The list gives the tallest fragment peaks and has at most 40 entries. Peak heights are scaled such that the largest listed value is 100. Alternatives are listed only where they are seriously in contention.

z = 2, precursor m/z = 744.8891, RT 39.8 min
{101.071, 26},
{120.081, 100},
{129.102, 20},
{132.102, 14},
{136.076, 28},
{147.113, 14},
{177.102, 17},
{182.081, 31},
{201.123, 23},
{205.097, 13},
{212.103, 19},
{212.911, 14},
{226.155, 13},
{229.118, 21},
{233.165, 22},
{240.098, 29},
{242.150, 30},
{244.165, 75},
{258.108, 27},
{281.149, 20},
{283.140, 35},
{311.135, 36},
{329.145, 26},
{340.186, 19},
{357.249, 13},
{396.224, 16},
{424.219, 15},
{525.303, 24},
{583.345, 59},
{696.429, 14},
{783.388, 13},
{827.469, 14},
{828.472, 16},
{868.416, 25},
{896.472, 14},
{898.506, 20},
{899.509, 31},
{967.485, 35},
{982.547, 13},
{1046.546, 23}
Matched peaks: imm. Q (101.071); imm. Y (136.076); y1 (182.081); y2 (281.149); b3 (283.140); b8 (868.416); b9 (967.485)
Best hit: GPQSQQLEVLQVY (fair)

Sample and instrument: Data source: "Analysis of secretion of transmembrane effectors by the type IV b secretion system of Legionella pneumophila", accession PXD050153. Species: Legionella pneumophila. Enzyme used for proteolysis: trypsin. Note that the data were acquired on Q Exactive with HCD fragmentation.